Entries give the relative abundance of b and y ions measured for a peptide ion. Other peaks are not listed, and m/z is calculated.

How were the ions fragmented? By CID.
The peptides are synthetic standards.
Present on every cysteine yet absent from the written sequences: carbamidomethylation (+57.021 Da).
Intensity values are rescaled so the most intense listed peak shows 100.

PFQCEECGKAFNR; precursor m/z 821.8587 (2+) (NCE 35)
<pre>
245.128 (7.1) [b(2)]
289.162 (12.9) [y(2)]
346.696 (1.2) [y(6)²⁺]
373.187 (32.9) [b(3)]
426.711 (2.4) [y(7)²⁺]
436.230 (43.5) [y(3)]
491.232 (3.5) [y(8)²⁺]
507.267 (100.0) [y(4)]
533.218 (10.6) [b(4)]
555.753 (3.5) [y(9)²⁺]
604.247 (1.2) [b(10)²⁺]
635.362 (18.8) [y(5)]
662.260 (17.7) [b(5)]
677.781 (2.4) [b(11)²⁺]
692.384 (71.8) [y(6)]
699.798 (49.4) [y(11)²⁺]
734.803 (4.7) [b(12)²⁺]
773.332 (74.1) [y(12)²⁺]
791.303 (34.1) [b(6)]
852.414 (78.8) [y(7)]
951.333 (12.9) [b(7)]
981.457 (60.0) [y(8)]
1008.355 (3.5) [b(8)]
1110.500 (44.7) [y(9)]
1136.450 (40.0) [b(9)]
1207.487 (22.4) [b(10)]
1270.530 (63.5) [y(10)]
1354.555 (14.1) [b(11)]
1398.589 (11.8) [y(11)]
1468.598 (11.8) [b(12)]
1545.657 (1.2) [y(12)]
</pre>

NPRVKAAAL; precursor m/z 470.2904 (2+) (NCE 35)
<pre>
203.139 (25.0) [y(2)]
212.103 (2.0) [b(2)]
274.176 (4.0) [y(3)]
298.187 (5.0) [b(5)²⁺]
333.706 (32.0) [b(6)²⁺]
345.213 (8.0) [y(4)]
364.742 (7.0) [y(7)²⁺]
368.204 (28.0) [b(3)]
369.224 (44.0) [b(7)²⁺]
404.743 (100.0) [b(8)²⁺]
413.269 (94.0) [y(8)²⁺]
572.377 (5.0) [y(6)]
595.367 (56.0) [b(5)]
666.405 (41.0) [b(6)]
728.478 (2.0) [y(7)]
737.442 (34.0) [b(7)]
808.479 (5.0) [b(8)]
</pre>

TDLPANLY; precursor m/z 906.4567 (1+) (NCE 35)
<pre>
295.165 (1.0) [y(2)]
409.208 (2.0) [y(3)]
480.245 (2.0) [y(4)]
498.256 (4.0) [b(5)]
577.298 (85.0) [y(5)]
612.299 (16.0) [b(6)]
690.382 (26.0) [y(6)]
725.383 (100.0) [b(7)]
</pre>

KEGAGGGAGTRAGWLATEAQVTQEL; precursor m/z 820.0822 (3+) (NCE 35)
<pre>
389.203 (1.2) [y(3)]
471.741 (3.7) [b(11)²⁺]
490.251 (8.6) [y(4)]
535.771 (1.2) [b(13)²⁺]
589.319 (3.7) [y(5)]
628.810 (7.4) [b(14)²⁺]
685.326 (21.0) [b(9)]
717.378 (3.7) [y(6)]
720.871 (17.3) [b(16)²⁺]
771.395 (13.6) [b(17)²⁺]
786.374 (1.2) [b(10)]
788.415 (6.2) [y(7)]
835.916 (16.0) [b(18)²⁺]
836.936 (3.7) [y(15)²⁺]
871.434 (19.8) [b(19)²⁺]
915.971 (2.5) [y(17)²⁺]
917.457 (2.5) [y(8)]
935.464 (33.3) [b(20)²⁺]
984.998 (100.0) [b(21)²⁺]
1018.505 (4.9) [y(9)]
1035.522 (35.8) [b(22)²⁺]
1037.022 (16.0) [y(21)²⁺]
1072.540 (1.2) [y(22)²⁺]
1089.542 (3.7) [y(10)]
1099.551 (55.5) [b(23)²⁺]
1101.051 (21.0) [y(23)²⁺]
1164.072 (9.9) [b(24)²⁺]
1165.572 (6.2) [y(24)²⁺]
</pre>

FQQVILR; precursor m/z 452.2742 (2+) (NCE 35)
<pre>
175.119 (9.0) [y(1)]
276.134 (47.0) [b(2)]
288.203 (13.0) [y(2)]
378.740 (5.0) [y(6)²⁺]
401.287 (18.0) [y(3)]
404.193 (11.0) [b(3)]
500.355 (25.0) [y(4)]
503.261 (8.0) [b(4)]
616.345 (4.0) [b(5)]
628.414 (100.0) [y(5)]
729.429 (4.0) [b(6)]
756.473 (1.0) [y(6)]
</pre>